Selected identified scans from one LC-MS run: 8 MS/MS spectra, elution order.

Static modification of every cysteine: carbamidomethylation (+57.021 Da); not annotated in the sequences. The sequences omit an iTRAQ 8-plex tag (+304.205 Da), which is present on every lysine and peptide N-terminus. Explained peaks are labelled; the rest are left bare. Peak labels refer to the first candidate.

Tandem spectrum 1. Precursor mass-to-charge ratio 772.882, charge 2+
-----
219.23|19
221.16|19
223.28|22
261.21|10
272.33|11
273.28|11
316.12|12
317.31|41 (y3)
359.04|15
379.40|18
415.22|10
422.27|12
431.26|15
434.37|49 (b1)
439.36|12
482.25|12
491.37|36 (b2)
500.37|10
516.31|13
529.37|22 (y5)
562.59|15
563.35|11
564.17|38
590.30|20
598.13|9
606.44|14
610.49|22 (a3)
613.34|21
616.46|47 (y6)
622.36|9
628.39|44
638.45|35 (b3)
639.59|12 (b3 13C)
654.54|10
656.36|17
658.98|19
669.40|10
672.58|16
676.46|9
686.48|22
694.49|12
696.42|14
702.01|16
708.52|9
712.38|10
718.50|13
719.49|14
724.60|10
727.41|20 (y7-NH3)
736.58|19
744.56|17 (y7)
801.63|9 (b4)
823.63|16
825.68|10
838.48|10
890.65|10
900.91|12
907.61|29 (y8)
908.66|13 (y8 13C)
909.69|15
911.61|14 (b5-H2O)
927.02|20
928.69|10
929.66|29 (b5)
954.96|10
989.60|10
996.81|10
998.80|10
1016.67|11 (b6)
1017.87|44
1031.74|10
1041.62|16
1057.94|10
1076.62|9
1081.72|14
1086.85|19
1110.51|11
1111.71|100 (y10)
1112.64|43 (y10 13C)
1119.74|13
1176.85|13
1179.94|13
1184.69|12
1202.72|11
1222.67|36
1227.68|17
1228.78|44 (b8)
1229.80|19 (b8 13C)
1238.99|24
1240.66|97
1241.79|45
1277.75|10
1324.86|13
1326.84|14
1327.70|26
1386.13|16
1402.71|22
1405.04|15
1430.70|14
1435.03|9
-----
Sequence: EGFYQSPDAAR, secure, 99%
Formula: C61[13C]7H101N18[15N]O22
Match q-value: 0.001
Neutral mass: 1543.749 Da

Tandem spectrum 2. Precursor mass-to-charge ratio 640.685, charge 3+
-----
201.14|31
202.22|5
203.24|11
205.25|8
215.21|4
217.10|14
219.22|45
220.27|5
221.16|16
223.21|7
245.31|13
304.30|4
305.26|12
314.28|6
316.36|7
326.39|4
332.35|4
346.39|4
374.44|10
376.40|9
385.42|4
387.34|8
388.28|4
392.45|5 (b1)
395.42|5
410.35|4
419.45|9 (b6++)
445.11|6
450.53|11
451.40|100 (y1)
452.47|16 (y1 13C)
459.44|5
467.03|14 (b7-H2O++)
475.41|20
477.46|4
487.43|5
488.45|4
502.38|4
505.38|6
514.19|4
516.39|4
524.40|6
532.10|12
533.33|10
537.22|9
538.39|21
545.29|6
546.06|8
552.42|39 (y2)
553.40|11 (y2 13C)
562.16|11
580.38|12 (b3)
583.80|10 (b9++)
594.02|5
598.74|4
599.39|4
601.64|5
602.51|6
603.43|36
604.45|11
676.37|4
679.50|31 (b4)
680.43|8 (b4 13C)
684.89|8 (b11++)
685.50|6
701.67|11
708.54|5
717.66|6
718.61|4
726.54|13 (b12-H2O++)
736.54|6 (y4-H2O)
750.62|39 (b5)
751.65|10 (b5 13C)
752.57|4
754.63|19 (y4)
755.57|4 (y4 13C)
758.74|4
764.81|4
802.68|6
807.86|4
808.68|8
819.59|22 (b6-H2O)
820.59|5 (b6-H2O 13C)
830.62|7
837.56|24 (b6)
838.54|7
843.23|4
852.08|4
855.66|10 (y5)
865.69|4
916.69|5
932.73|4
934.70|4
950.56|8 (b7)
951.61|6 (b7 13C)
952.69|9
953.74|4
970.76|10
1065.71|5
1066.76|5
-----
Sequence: SSTVASLDTDSTK, secure, 99%
Formula: C66[13C]14H138N20[15N]2O31
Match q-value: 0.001
Neutral mass: 1919.033 Da

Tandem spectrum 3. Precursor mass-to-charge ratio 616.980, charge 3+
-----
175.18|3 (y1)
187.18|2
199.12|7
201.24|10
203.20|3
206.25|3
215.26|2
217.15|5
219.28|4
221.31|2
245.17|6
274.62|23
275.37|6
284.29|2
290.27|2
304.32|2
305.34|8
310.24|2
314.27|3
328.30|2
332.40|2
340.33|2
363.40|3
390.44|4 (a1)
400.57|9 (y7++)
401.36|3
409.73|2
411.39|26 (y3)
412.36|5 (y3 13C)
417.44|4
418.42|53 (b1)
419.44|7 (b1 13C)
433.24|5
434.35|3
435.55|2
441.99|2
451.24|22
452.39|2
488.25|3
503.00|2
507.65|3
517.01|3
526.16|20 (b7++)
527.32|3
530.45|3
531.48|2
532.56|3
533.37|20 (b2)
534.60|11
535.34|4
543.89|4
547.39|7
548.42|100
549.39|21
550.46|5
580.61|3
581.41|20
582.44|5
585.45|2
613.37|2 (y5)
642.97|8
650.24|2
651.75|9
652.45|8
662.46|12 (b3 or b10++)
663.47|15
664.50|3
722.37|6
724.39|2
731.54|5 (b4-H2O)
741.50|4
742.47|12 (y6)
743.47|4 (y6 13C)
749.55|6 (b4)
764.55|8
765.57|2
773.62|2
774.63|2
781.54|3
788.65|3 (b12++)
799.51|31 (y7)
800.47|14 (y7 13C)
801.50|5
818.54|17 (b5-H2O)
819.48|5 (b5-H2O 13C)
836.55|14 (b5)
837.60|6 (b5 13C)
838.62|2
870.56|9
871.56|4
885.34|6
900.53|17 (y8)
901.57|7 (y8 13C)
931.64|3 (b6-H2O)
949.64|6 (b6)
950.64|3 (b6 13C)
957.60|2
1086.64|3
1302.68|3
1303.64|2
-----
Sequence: IDESSLTGESDHVR, secure, 99%
Formula: C69[13C]7H125N22[15N]O30
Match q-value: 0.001
Neutral mass: 1847.918 Da

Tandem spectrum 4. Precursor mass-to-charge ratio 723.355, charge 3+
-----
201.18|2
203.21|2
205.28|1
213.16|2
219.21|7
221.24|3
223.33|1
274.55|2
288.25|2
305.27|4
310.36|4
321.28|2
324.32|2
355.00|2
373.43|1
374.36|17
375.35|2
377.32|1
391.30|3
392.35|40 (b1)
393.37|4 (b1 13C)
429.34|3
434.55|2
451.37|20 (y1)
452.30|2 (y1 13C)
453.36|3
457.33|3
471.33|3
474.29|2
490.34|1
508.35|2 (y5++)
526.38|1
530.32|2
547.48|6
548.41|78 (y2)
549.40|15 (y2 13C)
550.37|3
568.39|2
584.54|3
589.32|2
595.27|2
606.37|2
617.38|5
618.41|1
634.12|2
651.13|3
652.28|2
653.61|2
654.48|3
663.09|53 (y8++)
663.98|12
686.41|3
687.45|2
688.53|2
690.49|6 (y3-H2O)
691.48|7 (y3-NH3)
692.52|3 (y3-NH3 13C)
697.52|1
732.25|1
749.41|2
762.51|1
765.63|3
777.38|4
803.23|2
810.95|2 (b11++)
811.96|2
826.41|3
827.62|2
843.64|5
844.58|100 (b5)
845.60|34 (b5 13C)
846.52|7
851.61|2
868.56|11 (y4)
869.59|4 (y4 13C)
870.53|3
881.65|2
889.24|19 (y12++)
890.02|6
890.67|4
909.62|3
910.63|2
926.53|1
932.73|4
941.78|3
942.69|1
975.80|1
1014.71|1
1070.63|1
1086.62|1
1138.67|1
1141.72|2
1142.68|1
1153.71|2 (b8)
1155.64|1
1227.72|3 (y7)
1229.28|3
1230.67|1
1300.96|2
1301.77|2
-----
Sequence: SPPEEPPDFCCPK, secure, 99%
Formula: C81[13C]14H146N22[15N]2O29S2
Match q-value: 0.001
Neutral mass: 2167.043 Da

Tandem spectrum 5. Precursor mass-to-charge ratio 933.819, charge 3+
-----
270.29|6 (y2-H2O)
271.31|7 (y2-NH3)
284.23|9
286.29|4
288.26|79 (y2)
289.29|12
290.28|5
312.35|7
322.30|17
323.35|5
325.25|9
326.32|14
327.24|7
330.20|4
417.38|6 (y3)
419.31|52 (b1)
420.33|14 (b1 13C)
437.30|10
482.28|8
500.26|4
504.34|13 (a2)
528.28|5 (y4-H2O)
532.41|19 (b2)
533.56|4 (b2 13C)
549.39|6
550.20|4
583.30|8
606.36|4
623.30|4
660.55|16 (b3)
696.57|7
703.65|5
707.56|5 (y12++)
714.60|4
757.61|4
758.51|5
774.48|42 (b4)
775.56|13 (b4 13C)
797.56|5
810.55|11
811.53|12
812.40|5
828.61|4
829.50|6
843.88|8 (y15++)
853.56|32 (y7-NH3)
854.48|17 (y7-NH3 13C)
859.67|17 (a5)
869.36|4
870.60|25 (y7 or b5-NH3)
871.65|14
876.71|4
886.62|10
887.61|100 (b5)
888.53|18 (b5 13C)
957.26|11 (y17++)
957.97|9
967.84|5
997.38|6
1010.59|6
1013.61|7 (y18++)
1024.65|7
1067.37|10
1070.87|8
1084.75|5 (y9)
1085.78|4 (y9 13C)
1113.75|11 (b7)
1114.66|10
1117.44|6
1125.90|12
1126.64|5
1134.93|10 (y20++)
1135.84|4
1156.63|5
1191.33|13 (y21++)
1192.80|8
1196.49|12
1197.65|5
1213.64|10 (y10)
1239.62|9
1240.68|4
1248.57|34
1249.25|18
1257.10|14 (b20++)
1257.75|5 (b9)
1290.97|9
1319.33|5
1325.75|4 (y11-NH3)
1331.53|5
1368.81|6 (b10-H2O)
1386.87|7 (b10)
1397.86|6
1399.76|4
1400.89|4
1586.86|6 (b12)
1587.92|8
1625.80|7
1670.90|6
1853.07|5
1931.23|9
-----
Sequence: NIQNIPEGSEAEETIPAREEIR, secure, 99%
Formula: C111[13C]7H195N34[15N]O43
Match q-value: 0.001
Neutral mass: 2798.435 Da

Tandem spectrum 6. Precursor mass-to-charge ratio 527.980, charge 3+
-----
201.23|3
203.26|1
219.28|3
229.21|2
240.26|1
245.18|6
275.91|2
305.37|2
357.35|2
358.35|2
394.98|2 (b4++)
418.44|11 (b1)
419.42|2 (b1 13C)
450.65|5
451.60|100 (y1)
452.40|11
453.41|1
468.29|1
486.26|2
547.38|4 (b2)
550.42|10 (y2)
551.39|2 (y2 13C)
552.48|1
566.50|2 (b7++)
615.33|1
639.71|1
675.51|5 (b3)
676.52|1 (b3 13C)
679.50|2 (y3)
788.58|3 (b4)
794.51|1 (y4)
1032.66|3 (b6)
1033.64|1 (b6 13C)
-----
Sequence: IEQLDEVK, secure, 99%
Formula: C56[13C]14H120N16[15N]2O22
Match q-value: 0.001
Neutral mass: 1580.918 Da

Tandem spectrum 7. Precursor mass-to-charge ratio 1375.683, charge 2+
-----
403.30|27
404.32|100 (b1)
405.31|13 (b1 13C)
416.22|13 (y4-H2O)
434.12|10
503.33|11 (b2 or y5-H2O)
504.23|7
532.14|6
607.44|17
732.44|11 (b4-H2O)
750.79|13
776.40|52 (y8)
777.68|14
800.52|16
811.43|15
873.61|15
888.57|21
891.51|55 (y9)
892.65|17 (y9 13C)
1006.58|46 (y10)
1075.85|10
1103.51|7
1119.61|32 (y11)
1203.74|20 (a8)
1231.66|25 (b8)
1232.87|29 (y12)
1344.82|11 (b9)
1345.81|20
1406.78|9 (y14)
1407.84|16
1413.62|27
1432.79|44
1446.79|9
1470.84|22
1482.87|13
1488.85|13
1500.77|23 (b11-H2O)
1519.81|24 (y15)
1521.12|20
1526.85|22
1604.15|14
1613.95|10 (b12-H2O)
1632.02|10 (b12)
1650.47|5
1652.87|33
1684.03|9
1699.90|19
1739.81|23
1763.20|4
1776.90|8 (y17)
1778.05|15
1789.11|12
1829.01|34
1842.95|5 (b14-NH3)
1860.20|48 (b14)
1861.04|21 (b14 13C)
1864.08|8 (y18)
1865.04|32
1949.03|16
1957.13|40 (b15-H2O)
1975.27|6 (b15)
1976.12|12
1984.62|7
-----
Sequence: VVSCHSQELSSILDDAALSGSDR, secure, 99%
Formula: C106[13C]7H188N33[15N]O43S
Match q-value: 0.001
Neutral mass: 2749.351 Da

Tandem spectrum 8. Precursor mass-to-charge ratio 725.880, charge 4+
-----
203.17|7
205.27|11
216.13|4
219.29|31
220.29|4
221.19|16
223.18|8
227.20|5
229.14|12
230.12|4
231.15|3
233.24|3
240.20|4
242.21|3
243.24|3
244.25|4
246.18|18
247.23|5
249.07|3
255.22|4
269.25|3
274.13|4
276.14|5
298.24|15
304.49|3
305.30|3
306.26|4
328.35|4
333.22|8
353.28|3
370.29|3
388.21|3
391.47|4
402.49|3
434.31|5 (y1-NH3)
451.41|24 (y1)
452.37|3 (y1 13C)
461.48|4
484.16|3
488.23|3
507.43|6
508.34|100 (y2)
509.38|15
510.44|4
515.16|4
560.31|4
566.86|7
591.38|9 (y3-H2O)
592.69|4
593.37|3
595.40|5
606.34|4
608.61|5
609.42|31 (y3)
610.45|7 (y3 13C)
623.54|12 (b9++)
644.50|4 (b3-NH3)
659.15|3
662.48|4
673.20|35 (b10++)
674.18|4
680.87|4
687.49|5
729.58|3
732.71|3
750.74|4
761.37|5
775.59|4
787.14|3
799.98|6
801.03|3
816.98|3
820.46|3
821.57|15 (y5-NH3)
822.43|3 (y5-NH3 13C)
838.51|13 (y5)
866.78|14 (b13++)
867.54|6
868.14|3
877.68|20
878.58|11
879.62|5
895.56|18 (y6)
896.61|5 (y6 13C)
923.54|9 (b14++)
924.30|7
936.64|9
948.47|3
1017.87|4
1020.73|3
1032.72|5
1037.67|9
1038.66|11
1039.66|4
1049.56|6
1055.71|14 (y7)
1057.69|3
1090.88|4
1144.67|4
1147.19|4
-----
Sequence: RISAEGVDIVLDCLCGDNTGK, secure, 99%
Formula: C107[13C]14H206N34[15N]2O41S2
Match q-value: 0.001
Neutral mass: 2899.491 Da

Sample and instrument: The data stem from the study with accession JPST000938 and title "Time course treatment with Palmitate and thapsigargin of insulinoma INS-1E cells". Organism of origin: Rattus rattus. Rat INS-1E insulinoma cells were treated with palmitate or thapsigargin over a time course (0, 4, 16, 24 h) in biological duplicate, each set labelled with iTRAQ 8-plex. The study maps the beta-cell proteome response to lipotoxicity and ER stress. Cleavage enzyme: trypsin. Data were collected with CID fragmentation on LTQ Orbitrap Velos. Low-resolution MS/MS; allow 0.5 m/z on fragment masses.